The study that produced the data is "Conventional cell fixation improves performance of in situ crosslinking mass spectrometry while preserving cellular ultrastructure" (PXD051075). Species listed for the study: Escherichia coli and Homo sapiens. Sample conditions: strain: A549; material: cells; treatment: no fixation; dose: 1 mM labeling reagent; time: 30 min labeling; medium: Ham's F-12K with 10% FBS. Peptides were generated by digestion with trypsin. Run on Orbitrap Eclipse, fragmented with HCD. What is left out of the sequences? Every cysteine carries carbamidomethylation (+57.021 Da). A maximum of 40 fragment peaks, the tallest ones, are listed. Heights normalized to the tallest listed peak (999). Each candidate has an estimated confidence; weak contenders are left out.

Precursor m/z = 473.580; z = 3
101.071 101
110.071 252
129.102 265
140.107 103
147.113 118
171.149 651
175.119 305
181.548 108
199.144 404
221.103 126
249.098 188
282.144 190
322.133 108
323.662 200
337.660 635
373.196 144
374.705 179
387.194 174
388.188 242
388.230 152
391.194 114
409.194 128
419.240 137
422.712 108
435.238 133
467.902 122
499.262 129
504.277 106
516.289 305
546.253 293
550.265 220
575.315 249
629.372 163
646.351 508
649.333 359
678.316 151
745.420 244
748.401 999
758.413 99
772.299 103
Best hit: HRDHQVAALSER, probability 0.99
Intensity explained: 36% | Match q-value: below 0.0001 | Neutral mass: 1417.718 Da | Order not shown by the fragments: H1-D3, S10-E11
Peak assignments: {"101.071": "Q immonium", "110.071": "H immonium", "175.119": "y1", "337.660": "b5²⁺", "387.194": "b6²⁺", "391.194": "y3", "409.194": "b3", "422.712": "b7²⁺", "467.902": "precursor-NH3³⁺", "504.277": "y4", "546.253": "b4", "575.315": "y5", "646.351": "y6", "745.420": "y7"}
Another precursor seems to contribute: EHQHEEIQNVR (3+), giving y3 388.230, y4 516.289, y5 629.372, y6 758.413